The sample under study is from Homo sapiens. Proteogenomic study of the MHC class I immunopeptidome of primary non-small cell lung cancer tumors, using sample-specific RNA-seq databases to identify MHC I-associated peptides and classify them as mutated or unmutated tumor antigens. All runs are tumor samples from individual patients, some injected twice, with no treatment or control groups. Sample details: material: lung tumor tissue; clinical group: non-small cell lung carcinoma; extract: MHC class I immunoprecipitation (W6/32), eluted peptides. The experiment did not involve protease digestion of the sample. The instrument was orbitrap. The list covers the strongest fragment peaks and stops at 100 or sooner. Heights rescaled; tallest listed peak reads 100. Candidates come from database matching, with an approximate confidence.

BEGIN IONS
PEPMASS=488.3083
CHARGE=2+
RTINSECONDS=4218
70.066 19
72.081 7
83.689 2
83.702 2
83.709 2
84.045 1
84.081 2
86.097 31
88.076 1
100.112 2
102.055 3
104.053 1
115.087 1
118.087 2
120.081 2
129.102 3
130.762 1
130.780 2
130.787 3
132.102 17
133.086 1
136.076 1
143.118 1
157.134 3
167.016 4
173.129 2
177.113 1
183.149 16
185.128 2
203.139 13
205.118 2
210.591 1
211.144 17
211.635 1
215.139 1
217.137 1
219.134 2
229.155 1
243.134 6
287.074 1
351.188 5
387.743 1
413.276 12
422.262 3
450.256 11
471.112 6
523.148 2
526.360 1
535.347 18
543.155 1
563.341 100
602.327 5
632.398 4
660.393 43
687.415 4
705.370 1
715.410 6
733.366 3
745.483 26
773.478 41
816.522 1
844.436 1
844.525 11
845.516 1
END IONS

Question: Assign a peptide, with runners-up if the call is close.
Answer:
- RGHVLPLAL: 99%

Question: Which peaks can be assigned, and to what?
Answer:
70.066  imm. P
72.081  imm. V
86.097  imm. L/I
132.102  y1
183.149  LP-28 internal
185.128  y2-18
203.139  y2
211.144  LP internal
351.188  b3
413.276  y4
422.262  a4
450.256  b4
526.360  y5
535.347  a5
563.341  b5
632.398  a6
660.393  b6
745.483  a7
773.478  b7

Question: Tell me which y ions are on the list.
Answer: y1, y2, y4 and y5.

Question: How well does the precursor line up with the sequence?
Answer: The calculated m/z comes out at 488.3085, for an error of -0.5 ppm.

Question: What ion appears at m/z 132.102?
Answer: m/z 132.102 represents y1, namely the last residue (L), charge 1+.

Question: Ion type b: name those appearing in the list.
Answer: b3, b4, b5, b6 and b7.